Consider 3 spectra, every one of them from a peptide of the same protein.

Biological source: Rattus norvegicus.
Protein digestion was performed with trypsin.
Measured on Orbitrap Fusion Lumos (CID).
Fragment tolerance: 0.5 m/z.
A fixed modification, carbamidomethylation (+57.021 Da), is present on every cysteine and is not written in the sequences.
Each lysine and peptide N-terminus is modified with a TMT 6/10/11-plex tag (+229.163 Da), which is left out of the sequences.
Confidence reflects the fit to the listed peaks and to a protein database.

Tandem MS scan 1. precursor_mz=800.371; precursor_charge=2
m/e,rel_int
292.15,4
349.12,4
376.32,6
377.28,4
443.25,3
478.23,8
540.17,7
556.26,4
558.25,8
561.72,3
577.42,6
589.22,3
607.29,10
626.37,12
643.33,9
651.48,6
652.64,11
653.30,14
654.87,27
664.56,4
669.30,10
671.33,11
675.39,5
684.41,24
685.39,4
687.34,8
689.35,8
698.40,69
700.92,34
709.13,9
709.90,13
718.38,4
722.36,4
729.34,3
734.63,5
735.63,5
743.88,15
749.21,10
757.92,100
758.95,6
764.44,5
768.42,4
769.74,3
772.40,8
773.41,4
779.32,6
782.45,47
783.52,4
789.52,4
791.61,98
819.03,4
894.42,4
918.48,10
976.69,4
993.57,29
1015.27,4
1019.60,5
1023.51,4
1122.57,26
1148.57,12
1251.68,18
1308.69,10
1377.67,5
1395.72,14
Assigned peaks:
m/z 791.61: parent-H2O++
m/z 993.57: b7
m/z 1122.57: b8
m/z 1251.68: b9
m/z 1395.72: b11
m/z 607.29: y5
m/z 918.48: y8-H2O
m/z 1308.69: b10
m/z 478.23: y4
m/z 779.32: b5
m/z 577.42: b3
m/z 1377.67: b11-H2O
m/z 377.28: b1
m/z 664.56: b4
m/z 1023.51: y9
m/z 292.15: y2
m/z 349.12: y3
m/z 894.42: b6
m/z 589.22: y5-H2O
Rank 1: FSLSDDVEEGSW (99%)

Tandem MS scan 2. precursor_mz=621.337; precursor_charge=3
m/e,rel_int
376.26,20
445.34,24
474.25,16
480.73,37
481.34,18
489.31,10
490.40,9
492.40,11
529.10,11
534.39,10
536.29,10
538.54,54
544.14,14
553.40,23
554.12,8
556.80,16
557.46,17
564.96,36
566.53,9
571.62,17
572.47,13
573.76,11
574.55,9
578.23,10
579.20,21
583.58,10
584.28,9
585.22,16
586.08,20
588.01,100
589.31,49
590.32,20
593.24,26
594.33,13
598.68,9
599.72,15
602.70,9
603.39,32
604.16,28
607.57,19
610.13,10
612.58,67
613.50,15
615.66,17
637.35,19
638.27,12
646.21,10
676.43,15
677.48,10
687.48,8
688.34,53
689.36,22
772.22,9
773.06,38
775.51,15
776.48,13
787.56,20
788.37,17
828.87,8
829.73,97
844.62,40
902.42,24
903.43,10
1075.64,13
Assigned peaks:
m/z 588.01: b9++
m/z 538.54: b8++
m/z 688.34: y5
m/z 589.31: y4
m/z 844.62: b13++
m/z 480.73: b7++
m/z 902.42: y7
m/z 689.36: y5 isotope
m/z 590.32: y4 isotope
m/z 787.56: y6
m/z 637.35: b10++
m/z 615.66: parent-H2O+++
m/z 474.25: y3
m/z 676.43: b4
m/z 775.51: b5
m/z 1075.64: b8
m/z 903.43: y7 isotope
Rank 1: VFAEVNADVVDWIR (99%)

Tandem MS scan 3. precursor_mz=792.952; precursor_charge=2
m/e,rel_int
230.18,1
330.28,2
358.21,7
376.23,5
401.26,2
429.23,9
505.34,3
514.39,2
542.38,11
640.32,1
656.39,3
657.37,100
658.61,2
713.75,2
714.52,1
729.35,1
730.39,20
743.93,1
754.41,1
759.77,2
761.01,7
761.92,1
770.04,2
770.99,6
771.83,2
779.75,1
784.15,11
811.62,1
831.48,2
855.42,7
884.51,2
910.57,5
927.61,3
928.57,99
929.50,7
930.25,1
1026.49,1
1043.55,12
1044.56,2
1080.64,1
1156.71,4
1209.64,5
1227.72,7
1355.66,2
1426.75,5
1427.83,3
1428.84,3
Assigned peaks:
m/z 657.37: b4
m/z 928.57: y6
m/z 730.39: y4
m/z 1043.55: y7
m/z 784.15: parent-H2O++
m/z 542.38: b3
m/z 429.23: b2
m/z 358.21: b1
m/z 1227.72: y9
m/z 855.42: b6
m/z 929.50: y6 isotope
m/z 376.23: y1
m/z 910.57: y6-H2O
m/z 1156.71: y8
m/z 505.34: y2
m/z 330.28: a1
m/z 1044.56: y7 isotope
m/z 514.39: a3
m/z 401.26: a2
m/z 640.32: b4-NH3
m/z 754.41: b5
Rank 1: QAIDPTPQEK (99%)

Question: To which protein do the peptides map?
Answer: Protein-glutamine gamma-glutamyltransferase 2 (Tgm2, Q9WVJ6).

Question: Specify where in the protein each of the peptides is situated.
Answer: FSLSDDVEEGSW (77-88), QAIDPTPQEK (355-364), VFAEVNADVVDWIR (393-406).

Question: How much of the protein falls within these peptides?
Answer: Sequence coverage: 36/686 residues, 5%.